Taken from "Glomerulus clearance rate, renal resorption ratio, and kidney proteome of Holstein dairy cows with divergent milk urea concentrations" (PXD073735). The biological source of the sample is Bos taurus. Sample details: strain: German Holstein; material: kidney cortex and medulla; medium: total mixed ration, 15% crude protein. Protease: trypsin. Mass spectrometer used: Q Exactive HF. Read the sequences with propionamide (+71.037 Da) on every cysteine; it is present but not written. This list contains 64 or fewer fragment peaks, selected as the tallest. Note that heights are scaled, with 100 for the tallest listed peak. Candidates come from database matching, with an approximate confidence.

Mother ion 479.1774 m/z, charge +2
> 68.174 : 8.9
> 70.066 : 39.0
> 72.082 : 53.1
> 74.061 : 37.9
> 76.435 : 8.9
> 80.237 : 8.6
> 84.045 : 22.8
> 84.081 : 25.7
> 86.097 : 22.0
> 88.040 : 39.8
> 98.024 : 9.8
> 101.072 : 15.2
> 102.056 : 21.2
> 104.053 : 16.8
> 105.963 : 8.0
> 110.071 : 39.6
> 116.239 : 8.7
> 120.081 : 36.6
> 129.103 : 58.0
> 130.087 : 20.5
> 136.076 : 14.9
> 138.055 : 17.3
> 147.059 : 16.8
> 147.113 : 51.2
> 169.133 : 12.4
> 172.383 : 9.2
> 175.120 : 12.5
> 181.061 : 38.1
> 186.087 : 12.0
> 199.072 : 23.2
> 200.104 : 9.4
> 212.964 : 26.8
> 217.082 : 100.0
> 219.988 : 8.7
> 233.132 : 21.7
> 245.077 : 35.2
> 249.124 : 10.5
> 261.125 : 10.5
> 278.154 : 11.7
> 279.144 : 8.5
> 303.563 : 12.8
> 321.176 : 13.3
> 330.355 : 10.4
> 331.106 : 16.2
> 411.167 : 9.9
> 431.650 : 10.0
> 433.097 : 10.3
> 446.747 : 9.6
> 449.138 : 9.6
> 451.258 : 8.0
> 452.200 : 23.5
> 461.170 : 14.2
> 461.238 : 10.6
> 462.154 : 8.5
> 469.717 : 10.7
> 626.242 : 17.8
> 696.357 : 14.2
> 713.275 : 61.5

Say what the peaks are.
147.11 is y1, 278.15 is y2, 452.20 is y3, 626.24 is y4, 713.28 is y5, 245.08 is b2, 129.10 is y1-H2O, 130.09 is y1-NH3, 261.13 is y2-NH3, 88.04 is a1, 217.08 is a2, 84.05 is imm(E-H2O), 84.08 is imm(K-NH3), 102.06 is imm(E), 104.05 is imm(M)

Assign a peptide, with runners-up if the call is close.
* DESCCMK, probability 99%